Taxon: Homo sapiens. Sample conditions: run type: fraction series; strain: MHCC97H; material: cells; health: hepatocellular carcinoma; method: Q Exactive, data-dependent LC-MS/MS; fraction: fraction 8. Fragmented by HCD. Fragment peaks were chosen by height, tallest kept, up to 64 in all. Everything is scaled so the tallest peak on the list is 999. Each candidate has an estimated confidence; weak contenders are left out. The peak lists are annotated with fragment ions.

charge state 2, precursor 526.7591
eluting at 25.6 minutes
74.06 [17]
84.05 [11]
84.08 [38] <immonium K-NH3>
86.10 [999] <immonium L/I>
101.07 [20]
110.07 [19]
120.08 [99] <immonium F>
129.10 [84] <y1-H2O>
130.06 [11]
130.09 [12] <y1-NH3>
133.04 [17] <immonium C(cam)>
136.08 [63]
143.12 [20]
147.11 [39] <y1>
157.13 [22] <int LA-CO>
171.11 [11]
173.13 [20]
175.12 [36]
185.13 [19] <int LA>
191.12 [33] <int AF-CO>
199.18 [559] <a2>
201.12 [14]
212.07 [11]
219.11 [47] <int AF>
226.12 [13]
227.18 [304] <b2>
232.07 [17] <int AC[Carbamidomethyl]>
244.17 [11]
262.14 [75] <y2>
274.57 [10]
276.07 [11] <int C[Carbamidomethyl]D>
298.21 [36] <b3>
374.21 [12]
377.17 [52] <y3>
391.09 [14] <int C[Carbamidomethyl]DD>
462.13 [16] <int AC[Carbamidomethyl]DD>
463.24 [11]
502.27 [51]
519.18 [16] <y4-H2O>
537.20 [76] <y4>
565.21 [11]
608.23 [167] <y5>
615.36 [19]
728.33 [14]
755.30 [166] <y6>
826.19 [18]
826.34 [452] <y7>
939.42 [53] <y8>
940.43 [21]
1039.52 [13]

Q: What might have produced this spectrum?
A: LLAFAC[Carbamidomethyl]DDK
Conf.: high, 99%

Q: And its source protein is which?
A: THO complex subunit 3 (THOC3, Q96J01), residues 321 to 329.

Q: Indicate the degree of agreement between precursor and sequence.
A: Calc. m/z 526.7577, error +2.7 ppm.

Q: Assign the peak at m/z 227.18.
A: That peak, m/z 227.18, is b2: the first 2 residues (LL), charge 1+.